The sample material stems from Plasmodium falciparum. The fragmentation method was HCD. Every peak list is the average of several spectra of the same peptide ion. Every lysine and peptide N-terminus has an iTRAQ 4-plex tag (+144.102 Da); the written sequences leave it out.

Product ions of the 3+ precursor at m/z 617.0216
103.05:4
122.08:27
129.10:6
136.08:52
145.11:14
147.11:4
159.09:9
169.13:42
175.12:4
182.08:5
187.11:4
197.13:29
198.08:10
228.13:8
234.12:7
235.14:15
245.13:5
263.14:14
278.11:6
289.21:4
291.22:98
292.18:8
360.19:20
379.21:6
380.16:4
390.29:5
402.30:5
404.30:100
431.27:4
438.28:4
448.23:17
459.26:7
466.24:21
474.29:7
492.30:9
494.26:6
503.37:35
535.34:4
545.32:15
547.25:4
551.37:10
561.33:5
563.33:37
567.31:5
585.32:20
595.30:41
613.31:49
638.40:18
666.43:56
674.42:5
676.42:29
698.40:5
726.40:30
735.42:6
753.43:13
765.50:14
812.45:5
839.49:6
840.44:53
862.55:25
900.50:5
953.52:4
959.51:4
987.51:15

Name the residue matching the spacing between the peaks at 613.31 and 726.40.
The gap is 113.09, which matches leucine or isoleucine (L/I), residue mass 113.08.

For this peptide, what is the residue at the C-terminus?
Lysine [K].

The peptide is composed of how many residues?
Residues: 13.

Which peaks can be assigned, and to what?
136.08 (immonium Y); 145.11 (tag ion); 169.13 (internal PV-CO); 197.13 (internal PV); 228.13 (internal IN); 235.14 (internal VY-CO); 245.13 (internal FP); 263.14 (internal VY); 291.22 (y1); 292.18 (b1); 360.19 (internal PVY); 379.21 (b2); 404.30 (y2); 448.23 (b3-H2O); 459.26 (internal PVYV); 466.24 (b3); 503.37 (y3); 585.32 (a4); 595.30 (b4-H2O); 613.31 (b4); 666.43 (y4); 698.40 (a5); 726.40 (b5); 765.50 (y5); 812.45 (a6); 840.44 (b6); 862.55 (y6); 959.51 (a7); 987.51 (b7)

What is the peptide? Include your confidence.
FSSFINFPVYVLK
Reliability: almost certain, 99%
Competing matches: none in contention

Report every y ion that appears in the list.
y1, y2, y3, y4, y5 and y6.

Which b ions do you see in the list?
b1, b2, b3, b4, b5, b6 and b7.